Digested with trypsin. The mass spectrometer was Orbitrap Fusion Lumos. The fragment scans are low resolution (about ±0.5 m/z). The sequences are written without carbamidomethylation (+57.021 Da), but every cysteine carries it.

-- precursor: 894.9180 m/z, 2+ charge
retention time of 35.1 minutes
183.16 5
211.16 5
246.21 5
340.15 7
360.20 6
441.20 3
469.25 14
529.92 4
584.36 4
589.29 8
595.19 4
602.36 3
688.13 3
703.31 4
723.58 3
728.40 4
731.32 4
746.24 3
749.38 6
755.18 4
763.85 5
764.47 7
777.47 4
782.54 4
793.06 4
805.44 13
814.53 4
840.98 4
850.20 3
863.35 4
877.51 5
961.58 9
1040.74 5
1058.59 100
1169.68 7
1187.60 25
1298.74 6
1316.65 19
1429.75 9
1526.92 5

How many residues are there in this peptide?
Residues: 16.

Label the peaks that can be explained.
y10 (1058.59), y11 (1187.60), y12 (1316.65), y7 (805.44), y13 (1429.75), y9 (961.58), y5 (589.29), y11-H2O (1169.68), b3 (360.20), y12-H2O (1298.74), y2 (246.21), y14 (1526.92), y14^2 (763.85), y10^2 (529.92), a6 (703.31), b5-H2O (584.36), b6 (731.32), b5 (602.36)

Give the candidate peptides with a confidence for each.
DFPLEEPGVTDIDDAR (secure, 99%)

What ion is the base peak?
The annotation at m/z 1058.59 is y10, which stands for the last 10 residues (PGVTDIDDAR), charge 1+.

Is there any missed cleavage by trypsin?
Missed cleavages: none.

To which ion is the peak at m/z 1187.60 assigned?
mz=1187.60; ion=y11; description=the last 11 residues (EPGVTDIDDAR), charge 1+

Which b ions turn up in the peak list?
b3, b5 and b6.